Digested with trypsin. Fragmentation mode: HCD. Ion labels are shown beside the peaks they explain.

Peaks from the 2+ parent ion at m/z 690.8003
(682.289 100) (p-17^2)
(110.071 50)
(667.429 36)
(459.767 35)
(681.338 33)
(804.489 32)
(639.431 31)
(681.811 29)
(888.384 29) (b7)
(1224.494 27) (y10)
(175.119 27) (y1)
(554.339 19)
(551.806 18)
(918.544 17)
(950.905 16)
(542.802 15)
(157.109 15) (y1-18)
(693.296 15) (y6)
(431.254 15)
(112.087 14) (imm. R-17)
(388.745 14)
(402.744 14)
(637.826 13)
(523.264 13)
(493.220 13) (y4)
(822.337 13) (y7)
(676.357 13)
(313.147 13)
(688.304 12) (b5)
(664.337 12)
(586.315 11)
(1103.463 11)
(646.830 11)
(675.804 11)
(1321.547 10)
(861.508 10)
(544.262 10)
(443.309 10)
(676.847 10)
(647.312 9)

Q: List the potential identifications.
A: RSWEEAESQCR
Reliability: almost certain, 99%

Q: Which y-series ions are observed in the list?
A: y1, y4, y6, y7 and y10.

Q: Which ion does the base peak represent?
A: At m/z 682.289 the ion is p-17^2, which denotes the whole peptide after loss of ammonia.

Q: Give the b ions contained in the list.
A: b5 and b7.

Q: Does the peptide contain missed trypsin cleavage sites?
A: 1 missed, following R1.